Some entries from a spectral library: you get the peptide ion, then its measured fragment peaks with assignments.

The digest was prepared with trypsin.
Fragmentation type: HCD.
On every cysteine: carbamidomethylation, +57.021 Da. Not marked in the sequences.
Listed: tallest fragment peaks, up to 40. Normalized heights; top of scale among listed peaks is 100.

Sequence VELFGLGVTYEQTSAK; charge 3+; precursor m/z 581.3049
  167.055 [2]
  201.123 [8] [a2]
  212.103 [2]
  223.082 [3]
  227.742 [100]
  227.755 [5]
  229.118 [10] [b2]
  237.123 [6]
  240.096 [2]
  261.160 [2]
  265.118 [3]
  287.006 [3]
  301.058 [2]
  305.182 [4] [y3]
  318.181 [3] [internal LFG]
  342.203 [2] [b3]
  355.068 [3]
  356.070 [3]
  357.067 [11]
  359.067 [6]
  406.229 [4] [y4]
  413.700 [3] [y7++]
  458.762 [2]
  464.225 [4] [y8++]
  477.000 [4]
  498.938 [2]
  516.273 [2] [y5-H2O]
  534.288 [4] [y5]
  565.069 [2]
  575.639 [2]
  663.330 [10] [y6]
  688.400 [3] [a7]
  716.398 [4] [b7]
  748.898 [2]
  757.396 [2] [y14++]
  815.471 [3] [b8]
  826.393 [10] [y7]
  927.441 [9] [y8]
  1066.518 [2]
  1084.533 [2]
Est. probability: 99%